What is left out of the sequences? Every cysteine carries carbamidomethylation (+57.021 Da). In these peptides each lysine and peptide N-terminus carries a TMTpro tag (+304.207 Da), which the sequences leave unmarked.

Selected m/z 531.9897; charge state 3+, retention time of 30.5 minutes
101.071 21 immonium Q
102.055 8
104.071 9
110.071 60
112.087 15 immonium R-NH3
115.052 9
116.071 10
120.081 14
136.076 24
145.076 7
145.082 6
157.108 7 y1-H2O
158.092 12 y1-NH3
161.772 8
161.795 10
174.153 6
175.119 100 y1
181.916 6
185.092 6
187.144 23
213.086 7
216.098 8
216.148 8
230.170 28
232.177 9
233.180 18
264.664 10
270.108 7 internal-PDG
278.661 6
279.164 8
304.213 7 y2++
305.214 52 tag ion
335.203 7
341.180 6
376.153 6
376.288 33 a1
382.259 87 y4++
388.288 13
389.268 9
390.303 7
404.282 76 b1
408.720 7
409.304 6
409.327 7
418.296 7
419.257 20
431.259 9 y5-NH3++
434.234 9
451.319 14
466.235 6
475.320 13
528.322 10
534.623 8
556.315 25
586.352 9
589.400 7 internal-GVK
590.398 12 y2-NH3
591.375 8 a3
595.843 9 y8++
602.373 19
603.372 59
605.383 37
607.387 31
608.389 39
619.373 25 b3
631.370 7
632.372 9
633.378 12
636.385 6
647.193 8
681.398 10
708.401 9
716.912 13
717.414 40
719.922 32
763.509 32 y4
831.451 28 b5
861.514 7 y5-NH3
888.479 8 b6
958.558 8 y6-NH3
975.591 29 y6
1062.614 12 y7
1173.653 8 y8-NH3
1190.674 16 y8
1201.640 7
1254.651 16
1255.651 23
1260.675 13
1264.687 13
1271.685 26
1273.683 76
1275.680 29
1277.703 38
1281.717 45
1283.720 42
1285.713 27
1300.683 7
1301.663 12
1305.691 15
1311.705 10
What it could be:
1. VQSPDGVKR, 0.99
Theoretical neutral mass: 1592.9495 Da | Error: -1.4 ppm | Bond coverage: 7 of 8 | From protein: Nuclear protein localization protein 4 homolog (NPLOC4, Q8TAT6) | Residues: 9-17 | Taxon: Homo sapiens | Neutral mass: 1592.947 Da | Residues the ladder does not order: P4-D5

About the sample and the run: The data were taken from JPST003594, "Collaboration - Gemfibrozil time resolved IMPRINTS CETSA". Sampled organism(s): Homo sapiens. Experimental condition: strain: PC3; fraction: 12. Digestion protease: trypsin. Setup: Q Exactive, HCD.